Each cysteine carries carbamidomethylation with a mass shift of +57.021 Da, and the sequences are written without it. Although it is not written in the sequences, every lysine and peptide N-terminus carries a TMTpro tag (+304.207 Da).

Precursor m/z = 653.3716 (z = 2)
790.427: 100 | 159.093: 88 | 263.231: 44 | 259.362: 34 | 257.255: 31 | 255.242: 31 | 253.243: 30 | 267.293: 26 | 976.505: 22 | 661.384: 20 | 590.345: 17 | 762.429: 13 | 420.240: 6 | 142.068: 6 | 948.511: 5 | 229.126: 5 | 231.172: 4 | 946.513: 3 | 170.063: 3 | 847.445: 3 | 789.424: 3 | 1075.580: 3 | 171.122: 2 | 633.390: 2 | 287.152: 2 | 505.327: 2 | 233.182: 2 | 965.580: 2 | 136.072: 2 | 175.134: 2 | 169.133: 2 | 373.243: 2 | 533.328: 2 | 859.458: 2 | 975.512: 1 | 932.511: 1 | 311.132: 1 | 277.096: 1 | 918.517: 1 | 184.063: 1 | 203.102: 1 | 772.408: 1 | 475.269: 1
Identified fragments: 231.17: y2, 420.24: b1, 533.33: b2, 590.35: b3, 661.38: b4, 790.43: b5, 976.51: b6, 1075.58: b7, 772.41: b5-H2O, 505.33: a2, 633.39: a4, 762.43: a5, 948.51: a6, 159.09: imm(W)
Best match: DLGAEWVVL
Match confidence: near certain
Modified residues: only the fixed ones | Molecular formula: C55[13C]7H97N11[15N]2O17 | Calculated monoisotopic mass: 1304.7301 Da | Precursor mass error: -1.1 ppm | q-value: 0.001 | Observed mass: 1304.729 Da | Peptide ends: one end was not made by the enzyme | Order not fixed by the main ion series: V8-L9

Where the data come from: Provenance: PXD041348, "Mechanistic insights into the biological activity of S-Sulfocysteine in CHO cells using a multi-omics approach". Material from Cricetulus griseus was analysed. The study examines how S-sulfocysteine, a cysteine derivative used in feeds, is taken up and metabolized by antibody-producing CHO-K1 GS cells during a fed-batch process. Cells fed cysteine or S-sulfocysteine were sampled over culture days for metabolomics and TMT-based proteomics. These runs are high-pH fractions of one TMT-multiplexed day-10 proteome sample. Digestion was done with trypsin. Data acquired on timsTOF Pro.